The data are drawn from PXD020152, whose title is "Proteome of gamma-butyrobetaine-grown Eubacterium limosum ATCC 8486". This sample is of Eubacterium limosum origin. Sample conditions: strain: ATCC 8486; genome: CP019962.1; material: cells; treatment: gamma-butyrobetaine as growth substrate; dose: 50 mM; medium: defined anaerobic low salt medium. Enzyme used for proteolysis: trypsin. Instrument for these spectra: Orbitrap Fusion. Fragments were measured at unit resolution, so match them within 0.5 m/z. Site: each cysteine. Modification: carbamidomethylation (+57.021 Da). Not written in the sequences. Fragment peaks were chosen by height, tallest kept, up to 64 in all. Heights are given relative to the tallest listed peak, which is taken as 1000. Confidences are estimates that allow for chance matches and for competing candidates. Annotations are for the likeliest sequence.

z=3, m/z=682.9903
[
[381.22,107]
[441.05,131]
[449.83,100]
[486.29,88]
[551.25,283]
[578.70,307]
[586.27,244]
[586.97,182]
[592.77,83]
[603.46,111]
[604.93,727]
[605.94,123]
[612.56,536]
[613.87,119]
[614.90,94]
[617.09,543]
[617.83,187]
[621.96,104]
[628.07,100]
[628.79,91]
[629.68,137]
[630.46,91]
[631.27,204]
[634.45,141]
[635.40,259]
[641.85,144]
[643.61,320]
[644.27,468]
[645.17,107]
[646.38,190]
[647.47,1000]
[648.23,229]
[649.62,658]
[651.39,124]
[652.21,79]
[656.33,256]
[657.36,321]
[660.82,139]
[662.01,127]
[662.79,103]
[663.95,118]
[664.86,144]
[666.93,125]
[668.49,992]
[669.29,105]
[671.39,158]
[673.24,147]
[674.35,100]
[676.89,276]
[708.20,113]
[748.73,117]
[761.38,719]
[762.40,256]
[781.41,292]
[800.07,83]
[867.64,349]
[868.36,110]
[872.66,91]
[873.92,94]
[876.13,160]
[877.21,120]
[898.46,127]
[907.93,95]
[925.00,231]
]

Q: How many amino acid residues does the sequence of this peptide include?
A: Residue count: 18.

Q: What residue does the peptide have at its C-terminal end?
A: Arginine, symbol R.

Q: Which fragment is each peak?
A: 381.22 b7²⁺ or y7²⁺ | 486.29 b5 or b9-H2O²⁺ | 551.25 y5 | 578.70 y15³⁺ | 586.27 y10²⁺ | 617.09 y16³⁺ | 643.61 b11²⁺ or y11²⁺ | 649.62 y17³⁺ | 748.73 b13²⁺ | 761.38 y7 or b7 | 781.41 y13²⁺ | 867.64 y15²⁺ | 898.46 y8 | 925.00 y16²⁺

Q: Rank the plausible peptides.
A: TPDGDFKDICHPITSSTR
Assignment confidence: 99%